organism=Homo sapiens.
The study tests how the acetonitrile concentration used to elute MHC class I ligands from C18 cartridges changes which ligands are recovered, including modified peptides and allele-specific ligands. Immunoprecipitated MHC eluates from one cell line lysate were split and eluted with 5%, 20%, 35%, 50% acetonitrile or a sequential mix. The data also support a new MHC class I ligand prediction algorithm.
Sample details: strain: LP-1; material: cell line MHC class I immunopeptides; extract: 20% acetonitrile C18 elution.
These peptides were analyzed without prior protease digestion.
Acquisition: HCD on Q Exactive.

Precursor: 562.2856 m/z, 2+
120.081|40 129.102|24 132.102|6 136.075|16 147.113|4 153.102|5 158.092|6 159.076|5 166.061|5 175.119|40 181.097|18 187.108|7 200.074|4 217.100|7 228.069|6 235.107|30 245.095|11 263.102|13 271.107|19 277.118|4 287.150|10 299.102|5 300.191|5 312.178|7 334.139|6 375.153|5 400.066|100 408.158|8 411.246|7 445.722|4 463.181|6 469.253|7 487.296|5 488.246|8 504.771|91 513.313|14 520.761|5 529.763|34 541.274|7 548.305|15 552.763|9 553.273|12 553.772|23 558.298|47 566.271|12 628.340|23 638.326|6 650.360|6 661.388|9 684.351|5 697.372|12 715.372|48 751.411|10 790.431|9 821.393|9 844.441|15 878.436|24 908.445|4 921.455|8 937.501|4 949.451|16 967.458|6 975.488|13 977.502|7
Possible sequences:
- DAFEIHVHR | near certain, 99%
PTMs: none
Precursor error: -0.4 ppm
Matched intensity: 31%
Backbone bonds with an ion: 8 of 8
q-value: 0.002
Ions assigned:
175.119  y1
312.178  y2
411.246  y3
548.305  y4
661.388  y5
790.431  y6
937.501  y7
469.253  y7^2
504.771  y8^2
334.139  b3
463.181  b4
949.451  b8
158.092  y1-17
159.076  a2
921.455  a8
553.772  p-17^2
120.081  immonium F